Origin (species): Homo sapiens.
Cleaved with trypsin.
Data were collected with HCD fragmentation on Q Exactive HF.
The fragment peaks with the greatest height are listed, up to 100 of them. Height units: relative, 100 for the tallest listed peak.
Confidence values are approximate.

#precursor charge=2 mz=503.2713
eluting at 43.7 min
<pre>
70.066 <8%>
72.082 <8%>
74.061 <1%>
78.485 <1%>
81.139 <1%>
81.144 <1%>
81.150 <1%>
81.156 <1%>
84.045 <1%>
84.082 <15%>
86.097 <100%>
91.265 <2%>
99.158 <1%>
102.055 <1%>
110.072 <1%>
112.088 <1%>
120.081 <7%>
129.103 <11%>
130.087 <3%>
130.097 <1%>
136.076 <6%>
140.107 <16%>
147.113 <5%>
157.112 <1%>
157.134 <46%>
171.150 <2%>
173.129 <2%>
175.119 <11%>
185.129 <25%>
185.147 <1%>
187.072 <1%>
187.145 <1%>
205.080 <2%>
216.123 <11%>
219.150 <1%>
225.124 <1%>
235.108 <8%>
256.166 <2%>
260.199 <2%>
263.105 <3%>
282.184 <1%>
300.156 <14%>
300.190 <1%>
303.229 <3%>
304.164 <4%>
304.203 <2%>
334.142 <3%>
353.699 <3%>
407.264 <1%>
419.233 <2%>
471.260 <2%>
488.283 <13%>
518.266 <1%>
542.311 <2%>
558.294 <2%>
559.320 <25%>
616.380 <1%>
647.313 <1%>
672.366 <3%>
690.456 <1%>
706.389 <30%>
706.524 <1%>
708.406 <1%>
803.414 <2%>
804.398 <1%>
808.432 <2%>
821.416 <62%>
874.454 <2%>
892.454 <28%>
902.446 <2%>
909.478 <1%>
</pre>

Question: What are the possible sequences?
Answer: LADFAK(prop)ER - 0.90

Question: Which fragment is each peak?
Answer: 84.045 is E-H2O immonium, 86.097 is L/I immonium, 102.055 is E immonium, 112.088 is R-NH3 immonium, 120.081 is F immonium, 157.134 is a2+, 175.119 is y1+, 185.129 is b2+, 187.072 is internal-AD, 235.108 is internal-DF-CO, 256.166 is internal-AK(prop), 263.105 is internal-DF, 300.156 is b3+, 304.164 is y2+, 334.142 is internal-ADF, 353.699 is y5++, 471.260 is y3-NH3+, 488.283 is y3+, 518.266 is b5+, 559.320 is y4+, 706.389 is y5+, 821.416 is y6+, 892.454 is y7+